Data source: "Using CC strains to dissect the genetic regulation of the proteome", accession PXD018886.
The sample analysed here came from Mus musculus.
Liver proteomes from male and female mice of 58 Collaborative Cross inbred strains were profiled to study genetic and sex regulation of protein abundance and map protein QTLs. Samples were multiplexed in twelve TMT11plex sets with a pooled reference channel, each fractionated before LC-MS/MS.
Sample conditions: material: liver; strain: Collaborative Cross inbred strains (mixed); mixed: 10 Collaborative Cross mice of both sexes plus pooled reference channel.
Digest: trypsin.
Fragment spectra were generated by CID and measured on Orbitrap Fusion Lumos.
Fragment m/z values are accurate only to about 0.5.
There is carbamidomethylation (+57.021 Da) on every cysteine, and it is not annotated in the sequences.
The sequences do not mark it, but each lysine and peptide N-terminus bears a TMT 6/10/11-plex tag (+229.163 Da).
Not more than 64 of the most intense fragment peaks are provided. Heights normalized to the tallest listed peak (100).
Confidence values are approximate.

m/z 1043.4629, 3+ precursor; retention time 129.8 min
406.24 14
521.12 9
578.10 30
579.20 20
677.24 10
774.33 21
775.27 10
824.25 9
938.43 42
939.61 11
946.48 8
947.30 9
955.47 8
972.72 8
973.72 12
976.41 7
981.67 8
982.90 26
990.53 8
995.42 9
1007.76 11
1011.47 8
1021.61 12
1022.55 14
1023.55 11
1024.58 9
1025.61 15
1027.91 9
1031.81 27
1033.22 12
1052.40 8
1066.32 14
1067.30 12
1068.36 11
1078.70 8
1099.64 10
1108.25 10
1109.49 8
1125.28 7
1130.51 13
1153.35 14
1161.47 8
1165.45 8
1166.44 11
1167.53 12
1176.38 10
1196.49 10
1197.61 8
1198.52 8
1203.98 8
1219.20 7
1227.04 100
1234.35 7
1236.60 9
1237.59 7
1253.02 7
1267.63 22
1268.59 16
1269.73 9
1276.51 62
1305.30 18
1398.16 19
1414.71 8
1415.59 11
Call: ETSNIYDGSAFCADMAVQNFVGDACR as its M+1 isotope, probability 80% / another sequence or form, probability 20%
Ion assignments: y8+ 938.43 | y5+ 578.10 | b17++ 1031.81 | b10+ 1267.63 | b5+ 774.33 | b10+ isotope 1268.59 | y9+ 1066.32 | b17-H2O++ 1022.55 | y3+ 406.24 | y9+ isotope 1067.30 | y8+ isotope 939.61 | y6+ 677.24 | b5+ isotope 775.27 | b9+ 1196.49 | y4+ 521.12 | y7+ 824.25 | y11+ 1236.60 | b11+ 1414.71 | b9+ isotope 1197.61 | b7+ 1052.40 | y10+ 1165.45 | b15++ 946.48 | y22++ 1234.35 | y11+ isotope 1237.59